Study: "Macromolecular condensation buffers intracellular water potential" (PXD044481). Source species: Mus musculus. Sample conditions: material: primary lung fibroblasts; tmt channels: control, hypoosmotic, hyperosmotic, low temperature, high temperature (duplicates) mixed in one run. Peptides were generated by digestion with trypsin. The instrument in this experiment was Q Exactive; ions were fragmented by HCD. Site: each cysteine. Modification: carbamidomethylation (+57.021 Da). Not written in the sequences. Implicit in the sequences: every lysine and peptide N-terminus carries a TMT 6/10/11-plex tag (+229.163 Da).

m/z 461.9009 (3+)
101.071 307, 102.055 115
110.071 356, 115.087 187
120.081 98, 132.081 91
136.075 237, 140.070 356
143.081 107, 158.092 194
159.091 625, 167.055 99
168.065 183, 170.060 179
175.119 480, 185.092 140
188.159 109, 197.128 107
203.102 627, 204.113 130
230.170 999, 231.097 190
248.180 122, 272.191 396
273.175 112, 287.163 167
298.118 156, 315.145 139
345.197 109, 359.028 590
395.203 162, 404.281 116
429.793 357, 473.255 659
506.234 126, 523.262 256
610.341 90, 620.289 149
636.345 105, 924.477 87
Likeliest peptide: DAGM[Oxidation]QLQGYR
Certainty: confident, 99%
Modifications: oxidation on M4
Calculated monoisotopic mass: 1382.6815 Da
Backbone bonds with an ion: 7 of 9
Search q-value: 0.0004
Identified fragments: 175.12 -> y1; 395.20 -> y3; 523.26 -> y4; 636.35 -> y5; 345.20 -> b1; 473.26 -> b3; 620.29 -> b4; 158.09 -> y1-NH3; 506.23 -> y4-NH3; 101.07 -> Q immonium; 136.08 -> Y immonium; 230.17 -> whole tag